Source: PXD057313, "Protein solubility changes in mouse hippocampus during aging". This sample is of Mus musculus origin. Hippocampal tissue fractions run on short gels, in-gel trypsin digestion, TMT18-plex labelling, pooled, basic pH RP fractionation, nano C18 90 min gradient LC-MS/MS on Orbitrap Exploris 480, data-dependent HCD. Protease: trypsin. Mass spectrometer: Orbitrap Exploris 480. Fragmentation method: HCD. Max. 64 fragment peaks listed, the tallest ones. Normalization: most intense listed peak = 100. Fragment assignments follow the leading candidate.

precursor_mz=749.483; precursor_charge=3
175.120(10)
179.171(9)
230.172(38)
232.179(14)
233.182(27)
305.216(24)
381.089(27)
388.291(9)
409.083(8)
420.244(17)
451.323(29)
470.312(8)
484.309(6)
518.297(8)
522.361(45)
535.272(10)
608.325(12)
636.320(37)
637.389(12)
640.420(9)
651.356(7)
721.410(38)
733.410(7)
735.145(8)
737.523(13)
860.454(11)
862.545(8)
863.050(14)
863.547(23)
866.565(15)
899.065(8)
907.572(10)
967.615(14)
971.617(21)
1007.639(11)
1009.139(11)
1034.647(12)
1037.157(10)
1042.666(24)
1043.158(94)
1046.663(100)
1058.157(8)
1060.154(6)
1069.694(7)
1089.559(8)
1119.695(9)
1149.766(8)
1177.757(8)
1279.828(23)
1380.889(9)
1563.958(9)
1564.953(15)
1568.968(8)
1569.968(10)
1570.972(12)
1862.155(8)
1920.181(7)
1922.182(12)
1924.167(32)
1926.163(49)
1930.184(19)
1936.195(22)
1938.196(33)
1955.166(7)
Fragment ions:
305.216	cleaved tag
451.323	y1
484.309	b3++
522.361	y2
637.389	y3
640.420	y6++
737.523	b1
863.050	b7++
863.547	b7++ isotope
866.565	b2
967.615	b3
1046.663	b4-H2O
1069.694	y4
1177.757	b5
1279.828	y6
1380.889	y7
Top candidate: (+304.21)-K(+304.21)ETPLK(+304.21)DAK(+304.21)
Reliability: 0.99
Modified residues: a TMTpro tag on the N-terminus, a TMTpro tag on K1, a TMTpro tag on K6 and a TMTpro tag on K9
Matched intensity: 31%
Cleavages seen: 7 of 8
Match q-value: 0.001
Source protein: Microtubule-associated protein 1B (Map1b, P14873)
Residues: 700-708
Species: Mus musculus
Precursor neutral mass: 2245.427 Da
Stretches of unproven order: P4-L5